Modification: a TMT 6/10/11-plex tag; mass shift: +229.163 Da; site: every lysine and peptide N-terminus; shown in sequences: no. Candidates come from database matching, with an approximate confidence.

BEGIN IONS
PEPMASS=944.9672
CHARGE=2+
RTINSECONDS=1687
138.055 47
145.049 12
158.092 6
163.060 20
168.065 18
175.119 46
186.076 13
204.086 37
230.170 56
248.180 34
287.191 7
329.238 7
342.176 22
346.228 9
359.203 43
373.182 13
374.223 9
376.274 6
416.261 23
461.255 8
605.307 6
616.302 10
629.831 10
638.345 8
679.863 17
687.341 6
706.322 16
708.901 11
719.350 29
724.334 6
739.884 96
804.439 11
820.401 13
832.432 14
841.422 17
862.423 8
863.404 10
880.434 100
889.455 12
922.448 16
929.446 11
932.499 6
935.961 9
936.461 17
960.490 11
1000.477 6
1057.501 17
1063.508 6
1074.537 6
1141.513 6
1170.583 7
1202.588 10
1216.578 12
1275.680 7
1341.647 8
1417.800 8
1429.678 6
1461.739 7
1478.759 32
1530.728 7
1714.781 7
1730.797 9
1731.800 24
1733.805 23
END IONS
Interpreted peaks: 175.119: y1; 359.203: y3; 616.302: y6; 687.341: y7; 929.446: y10; 1000.477: y11; 1057.501: y12; 1170.583: y13; 1341.647: y15; 287.191: b1; 374.223: b2; 461.255: b3; 605.307: b5; 719.350: b6; 832.432: b7; 889.455: b8; 960.490: b9; 1074.537: b11; 1202.588: b12; 1530.728: b16; 158.092: y1-NH3; 342.176: y3-NH3; 346.228: a2; 804.439: a7; 932.499: a9; 935.961: p-H2O^2+; 936.461: p-NH3^2+; 230.170: intact tag
Ranked matches:
  GSSSGNLGAGGQAGAEPSR (99%)
Modified residues: only the fixed ones
Molecular formula: C72[13C]4H126N25[15N]O30
Matched intensity: 37%
Cleavages seen: 14 of 18
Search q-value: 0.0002
Species: Drosophila melanogaster
Neutral mass: 1887.920 Da
Order not shown by the fragments: G14-E16, P17-S18

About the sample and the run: The sample was prepared from Drosophila melanogaster. Recorded for this sample: run type: fraction series; strain: w1118; material: thorax (skeletal muscle), male; mixed conditions: age 1 week and 8 weeks; fraction: 2. Protein digestion was performed with trypsin. The fragmentation method was HCD, and the measurements were made on Orbitrap Fusion.